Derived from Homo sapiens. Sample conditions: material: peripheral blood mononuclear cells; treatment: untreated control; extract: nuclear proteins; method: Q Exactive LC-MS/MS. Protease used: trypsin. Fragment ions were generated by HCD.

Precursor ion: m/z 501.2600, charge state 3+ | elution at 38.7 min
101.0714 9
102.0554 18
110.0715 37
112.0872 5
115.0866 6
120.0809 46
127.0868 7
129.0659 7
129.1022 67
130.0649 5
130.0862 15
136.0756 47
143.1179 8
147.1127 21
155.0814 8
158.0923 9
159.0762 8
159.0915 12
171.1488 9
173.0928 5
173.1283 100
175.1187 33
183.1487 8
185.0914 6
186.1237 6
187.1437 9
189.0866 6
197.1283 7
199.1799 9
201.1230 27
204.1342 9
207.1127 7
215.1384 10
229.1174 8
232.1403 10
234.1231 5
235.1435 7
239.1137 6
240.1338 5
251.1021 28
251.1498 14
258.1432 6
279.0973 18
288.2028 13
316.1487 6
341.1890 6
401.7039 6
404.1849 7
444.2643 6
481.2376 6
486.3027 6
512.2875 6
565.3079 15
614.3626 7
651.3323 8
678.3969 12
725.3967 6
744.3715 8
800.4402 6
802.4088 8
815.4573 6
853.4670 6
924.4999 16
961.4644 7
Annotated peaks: y1 (147.11) | y2 (204.13) | y3 (341.19) | y7 (853.47) | y8 (924.50) | y9++ (512.29) | y11++ (651.33) | b2 (201.12) | b3 (316.15) | y1-H2O (129.10) | y1-NH3 (130.09) | y2-H2O (186.12) | a2 (173.13) | Q immonium (101.07) | H immonium (110.07) | R-NH3 immonium (112.09) | Y immonium (136.08)
Peptide matches: {"SLDYVAQLRDHGK": "90%"}
PTMs: none; Chemical formula: C65H104N20O21; Share of listed intensity explained: 45%; Bonds covered: 8 of 12; From protein: Probable helicase senataxin (SETX, Q7Z333); Protein positions: 1303-1315; Measured neutral mass: 1500.758 Da